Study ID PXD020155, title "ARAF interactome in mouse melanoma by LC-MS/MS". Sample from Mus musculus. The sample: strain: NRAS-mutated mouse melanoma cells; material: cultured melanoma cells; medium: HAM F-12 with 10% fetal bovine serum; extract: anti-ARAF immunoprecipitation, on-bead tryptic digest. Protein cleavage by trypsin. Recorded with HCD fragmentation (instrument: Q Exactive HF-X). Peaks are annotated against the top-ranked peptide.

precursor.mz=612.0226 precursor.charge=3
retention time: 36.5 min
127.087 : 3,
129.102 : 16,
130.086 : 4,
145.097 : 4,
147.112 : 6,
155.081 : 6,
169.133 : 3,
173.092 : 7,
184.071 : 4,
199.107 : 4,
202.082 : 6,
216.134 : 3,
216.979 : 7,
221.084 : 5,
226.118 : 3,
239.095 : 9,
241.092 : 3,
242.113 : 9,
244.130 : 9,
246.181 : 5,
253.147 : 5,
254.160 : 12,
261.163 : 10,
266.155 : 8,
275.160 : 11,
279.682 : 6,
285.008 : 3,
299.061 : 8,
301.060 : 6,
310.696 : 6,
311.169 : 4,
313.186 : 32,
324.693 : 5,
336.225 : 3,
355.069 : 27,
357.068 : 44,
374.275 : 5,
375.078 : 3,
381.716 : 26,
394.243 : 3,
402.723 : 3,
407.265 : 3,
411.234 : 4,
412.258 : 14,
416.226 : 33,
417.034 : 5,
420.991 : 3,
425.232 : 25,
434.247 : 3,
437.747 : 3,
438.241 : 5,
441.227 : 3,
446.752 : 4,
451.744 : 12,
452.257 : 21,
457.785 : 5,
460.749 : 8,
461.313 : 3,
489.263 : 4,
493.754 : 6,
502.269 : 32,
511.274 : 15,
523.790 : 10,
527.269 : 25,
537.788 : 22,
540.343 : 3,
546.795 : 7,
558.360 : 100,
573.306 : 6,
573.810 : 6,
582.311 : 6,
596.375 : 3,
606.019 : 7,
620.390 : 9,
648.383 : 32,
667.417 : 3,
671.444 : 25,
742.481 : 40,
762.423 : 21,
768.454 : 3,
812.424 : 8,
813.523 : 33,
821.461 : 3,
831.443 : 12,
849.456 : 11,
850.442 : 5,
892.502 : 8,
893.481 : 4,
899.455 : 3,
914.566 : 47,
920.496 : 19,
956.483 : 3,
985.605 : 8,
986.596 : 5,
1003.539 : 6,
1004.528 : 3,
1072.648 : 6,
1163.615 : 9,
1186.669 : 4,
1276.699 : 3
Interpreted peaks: 147.112 [y(1) +K]; 246.181 [y(2) +V]; 374.275 [y(3) +K]; 461.313 [y(4) +S]; 558.360 [y(5) +P]; 279.682 [y(5)²⁺]; 671.444 [y(6) +L]; 336.225 [y(6)²⁺]; 742.481 [y(7) +A]; 813.523 [y(8) +A]; 407.265 [y(8)²⁺]; 914.566 [y(9) +T]; 457.785 [y(9)²⁺]; 985.605 [y(10) +A]; 1186.669 [y(12) +NS]; 254.160 [b(2) +PR]; 452.257 [b(4) +PT]; 275.160 [b(5)²⁺ +P]; 648.383 [b(6) +V]; 324.693 [b(6)²⁺]; 762.423 [b(7) +N]; 381.716 [b(7)²⁺]; 849.456 [b(8) +S]; 425.232 [b(8)²⁺]; 920.496 [b(9) +A]; 460.749 [b(9)²⁺]; 511.274 [b(10)²⁺ +T]; 546.795 [b(11)²⁺ +A]; 1163.615 [b(12) +A]; 582.311 [b(12)²⁺]; 1276.699 [b(13) +L]; 129.102 [y(1)-H2O]; 130.086 [y(1)-NH3]; 540.343 [y(5)-H2O]; 434.247 [b(4)-H2O]; 266.155 [b(5)-H2O²⁺]; 831.443 [b(8)-H2O]; 416.226 [b(8)-H2O²⁺]; 451.744 [b(9)-H2O²⁺]; 1003.539 [b(10)-H2O]; 502.269 [b(10)-H2O²⁺]; 537.788 [b(11)-H2O²⁺]; 573.306 [b(12)-H2O²⁺]; 620.390 [a(6)]; 821.461 [a(8)]; 892.502 [a(9)]; 606.019 [parent-H2O³⁺]; 145.097 [int. AT-CO]; 155.081 [int. AT-H2O]; 173.092 [int. AT]; 184.071 [int. NS-H2O]; 199.107 [int. PT]; 202.082 [int. NS]; 216.134 [int. SK]; 226.118 [int. ATA-H2O]; 244.130 [int. ATA]; 311.169 [int. PVN]; 313.186 [int. PSK]; 573.810 [b(12)-H2O²⁺ isotope]
Leading candidate: PRPTPVNSATAALPSKVK
ID confidence: high
Mods: none | Chemical formula: C81H140N24O24 | Calculated monoisotopic mass: 1833.0472 Da | Explained intensity: 73% | Source protein: Treacle protein (Tcof1, O08784) | Location: 105-122 | Specificity: one end was not made by the enzyme | Residues the ladder does not order: P1-R2, P3-T4